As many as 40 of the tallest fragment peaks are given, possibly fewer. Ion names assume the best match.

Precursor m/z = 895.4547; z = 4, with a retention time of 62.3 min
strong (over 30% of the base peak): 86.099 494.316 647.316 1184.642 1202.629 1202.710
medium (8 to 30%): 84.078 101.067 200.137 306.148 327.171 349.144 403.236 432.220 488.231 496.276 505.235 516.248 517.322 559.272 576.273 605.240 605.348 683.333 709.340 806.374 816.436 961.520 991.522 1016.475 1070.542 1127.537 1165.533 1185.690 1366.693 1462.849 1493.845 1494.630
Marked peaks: 494.316 [y4] | 991.522 [y9] | 496.276 [y9++] | 1202.629 [y11 +PN] | 683.333 [y12++ +Y] | 1165.533 [y22++] | 505.235 [b5] | 576.273 [b6 +A] | 647.316 [b7 +A] | 605.348 [y5-NH3] | 1184.642 [y11-H2O] | 488.231 [b5-NH3] | 559.272 [b6-NH3] | 349.144 [SFGG internal] | 403.236 [AAIF internal] | 84.078 [immonium K-NH3] | 86.099 [immonium L/I] | 101.067 [immonium Q]
Match: AAQYAAAIFAIGTC[Carbamidomethyl]SSFGGVQAAYPNPSNAQPLHK
Estimated confidence: 60%
Measured neutral mass: 3577.790 Da

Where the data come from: Proteolysis: trypsin.